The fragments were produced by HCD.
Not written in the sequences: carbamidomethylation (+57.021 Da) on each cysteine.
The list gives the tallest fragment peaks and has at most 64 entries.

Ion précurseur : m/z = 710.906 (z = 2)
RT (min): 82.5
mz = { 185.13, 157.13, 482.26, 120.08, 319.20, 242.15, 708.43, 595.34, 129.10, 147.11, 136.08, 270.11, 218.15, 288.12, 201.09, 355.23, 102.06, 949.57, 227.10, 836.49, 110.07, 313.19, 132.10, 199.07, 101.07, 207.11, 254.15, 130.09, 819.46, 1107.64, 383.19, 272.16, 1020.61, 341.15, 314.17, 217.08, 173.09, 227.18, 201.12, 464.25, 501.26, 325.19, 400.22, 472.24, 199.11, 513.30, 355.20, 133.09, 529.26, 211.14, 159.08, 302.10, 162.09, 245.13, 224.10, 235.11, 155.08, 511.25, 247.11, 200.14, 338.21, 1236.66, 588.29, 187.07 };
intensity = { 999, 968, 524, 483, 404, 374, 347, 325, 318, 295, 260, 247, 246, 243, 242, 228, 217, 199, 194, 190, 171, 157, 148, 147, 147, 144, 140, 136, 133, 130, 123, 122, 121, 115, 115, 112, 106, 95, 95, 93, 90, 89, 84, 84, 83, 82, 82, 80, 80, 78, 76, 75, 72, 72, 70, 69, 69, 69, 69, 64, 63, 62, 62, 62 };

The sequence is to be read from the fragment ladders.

The 2+ precursor ion, m/z 710.906, has neutral mass 1419.797 Da.

Stepping through the y ions from the C-terminus, beginning from water plus a proton (19.018):
y1 147.11: +128.09 = K
y2 218.15: +71.04 = A
y3 319.20: +101.05 = T
y4 482.26: +163.06 = Y
y5 595.34: +113.08 = L/I
y6 708.43: +113.09 = L/I
y7 836.49: +128.06 = Q
y8 949.57: +113.08 = L/I
y9 1020.61: +71.04 = A
y10 1107.64: +87.03 = S
Last y ion to MH+: 313.16 = a gap of unknown composition

From a start of one proton (1.007), the b ions read from the N-terminal end:
b2 185.13: +184.12 = a gap that may be A + L/I (this step gives no order)
b3 314.17: +129.04 = E
b5 472.24: +158.07 = a gap that may be A + S, or G + T (this step gives no order)

Combined: [gap 184.12]ESALQLLYTAK. These steps give only the mass of each gap. I and L are not distinguished.

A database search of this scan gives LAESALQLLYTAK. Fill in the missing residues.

Gap 184.12 -> LA (184.121)
Peptide mass: 1419.797 Da (calculated).

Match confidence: 99%
Assigned peaks: 185.13 b(2), 157.13 a(2), 482.26 y(4), 319.20 y(3), 242.15 internal LQ, 708.43 y(6), 595.34 y(5), 129.10 y(1)-H2O, 147.11 y(1), 136.08 Imm-Y, 270.11 internal AES-H2O, 218.15 y(2), 288.12 internal AES, 201.09 internal AE, 355.23 internal LQL, 102.06 Imm-E, 949.57 y(8), 836.49 y(7), 313.19 internal ALQ, 199.07 internal ES-H2O, 101.07 Imm-Q, 254.15 internal SAL-H2O, 130.09 y(1)-NH3, 819.46 y(7)-NH3, 1107.64 y(10), 383.19 b(4)-H2O, 272.16 internal SAL, 1020.61 y(9), 314.17 b(3), 217.08 internal ES, 173.09 internal TA, 227.18 internal LL, 201.12 y(2)-NH3, 464.25 y(4)-H2O, 400.22 internal SALQ, 472.24 b(5), 159.08 internal SA, 155.08 internal TA-H2O, 200.14 y(2)-H2O